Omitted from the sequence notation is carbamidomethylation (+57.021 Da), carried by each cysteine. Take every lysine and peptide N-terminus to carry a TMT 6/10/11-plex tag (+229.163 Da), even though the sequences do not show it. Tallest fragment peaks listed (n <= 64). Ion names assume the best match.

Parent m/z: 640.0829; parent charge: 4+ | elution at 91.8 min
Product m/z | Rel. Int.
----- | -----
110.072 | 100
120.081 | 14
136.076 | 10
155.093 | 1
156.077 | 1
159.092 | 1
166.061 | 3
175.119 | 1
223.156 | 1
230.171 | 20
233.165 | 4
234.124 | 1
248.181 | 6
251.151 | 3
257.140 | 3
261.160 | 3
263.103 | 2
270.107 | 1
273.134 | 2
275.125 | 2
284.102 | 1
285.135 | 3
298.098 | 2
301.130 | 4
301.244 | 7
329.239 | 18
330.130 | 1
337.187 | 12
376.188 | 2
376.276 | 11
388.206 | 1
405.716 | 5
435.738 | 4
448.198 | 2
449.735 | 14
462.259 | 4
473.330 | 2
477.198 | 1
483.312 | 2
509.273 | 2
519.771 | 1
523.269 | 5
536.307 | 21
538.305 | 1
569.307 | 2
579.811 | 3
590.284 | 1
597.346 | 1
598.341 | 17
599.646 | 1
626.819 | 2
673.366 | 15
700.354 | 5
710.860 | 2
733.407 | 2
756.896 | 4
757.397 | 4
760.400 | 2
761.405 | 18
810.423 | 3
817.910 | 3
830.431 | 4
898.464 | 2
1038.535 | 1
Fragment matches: 376.276 is y1; 536.307 is y2; 673.366 is y3; 337.187 is y3^2; 810.423 is y4; 405.716 is y4^2; 462.259 is y5^2; 1038.535 is y6; 519.771 is y6^2; 569.307 is y7^2; 626.819 is y8^2; 700.354 is y9^2; 756.896 is y10^2; 830.431 is y11^2; 599.646 is y12^3; 329.239 is b1; 483.312 is b3; 598.341 is b4; 761.405 is b5; 898.464 is b6; 449.735 is b6^2; 523.269 is b7^2; 579.811 is b8^2; 710.860 is b10^2; 760.400 is b11^2; 817.910 is b12^2; 301.244 is a1; 733.407 is a5; 223.156 is int(LH-CO); 233.165 is int(FL-CO); 251.151 is int(LH); 257.140 is int(HF-CO); 261.160 is int(FL); 263.103 is int(FD); 270.107 is int(PGN[Deamidated]); 273.134 is int(YH-CO); 275.125 is int(HH); 285.135 is int(HF); 298.098 is int(HC); 301.130 is int(YH); 330.130 is int(DVD); 376.188 is int(LFD); 448.198 is int(YHF); 477.198 is int(FDVD); 110.072 is immonium H; 120.081 is immonium F; 136.076 is immonium Y; 230.171 is intact tag; 757.397 is y10^2+i
Possible sequences:
* VPGN[Deamidated]YHFLFDVDLHHCK, confident, 99%
Modified residues: deamidation on N4
Formula: C113[13C]8H175N27[15N]2O30S
Monoisotopic mass: 2556.2989 Da
Matched intensity: 93%
Bonds covered: 15 of 16
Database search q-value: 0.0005
Protein: Protein HP-20 homolog (Q2KIT0)
Residues: 110-126
Species: Bos taurus
Order not fixed by the main ion series: P2-G3

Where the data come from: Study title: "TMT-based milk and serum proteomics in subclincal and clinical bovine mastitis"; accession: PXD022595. This one is from Bos taurus. BCA protein assay; 35 µg protein reduced (DTT), alkylated (IAA), acetone-precipitated, trypsin-digested; TMT sixplex labelling with pooled internal standard; DDA LC-MS/MS on Q Exactive. Sample details: material: serum. Digestion protease: trypsin. What were the spectra measured on? Q Exactive.